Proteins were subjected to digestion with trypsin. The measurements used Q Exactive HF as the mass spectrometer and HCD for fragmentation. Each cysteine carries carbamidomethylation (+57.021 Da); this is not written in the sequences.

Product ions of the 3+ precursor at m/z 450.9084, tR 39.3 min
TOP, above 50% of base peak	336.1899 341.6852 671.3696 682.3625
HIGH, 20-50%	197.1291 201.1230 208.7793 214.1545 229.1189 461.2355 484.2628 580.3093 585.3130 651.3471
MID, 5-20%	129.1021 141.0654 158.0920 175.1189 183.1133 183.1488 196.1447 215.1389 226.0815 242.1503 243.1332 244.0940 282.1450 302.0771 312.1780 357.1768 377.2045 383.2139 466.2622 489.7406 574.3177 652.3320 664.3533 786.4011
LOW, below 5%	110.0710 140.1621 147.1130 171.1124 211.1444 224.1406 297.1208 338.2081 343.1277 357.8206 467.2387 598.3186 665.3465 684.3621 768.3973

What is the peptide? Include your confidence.
* QLLENAPTTAHR (prob. 0.99)

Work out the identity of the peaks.
175.1189	y1
312.1780	y2
383.2139	y3
484.2628	y4
585.3130	y5
682.3625	y6
341.6852	y6²⁺
377.2045	y7²⁺
242.1503	b2
598.3186	b5
158.0920	y1-NH3
467.2387	y4-NH3
664.3533	y6-H2O
489.7406	y9-H2O²⁺
224.1406	b2-H2O
338.2081	b3-NH3
466.2622	b4-H2O
580.3093	b5-H2O
651.3471	b6-H2O
652.3320	b6-NH3
214.1545	a2
215.1389	int(LE-CO)
226.0815	int(EN-H2O)
243.1332	int(LE)
244.0940	int(EN)
357.1768	int(LEN)
110.0710	immonium H

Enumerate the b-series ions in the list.
b2 and b5.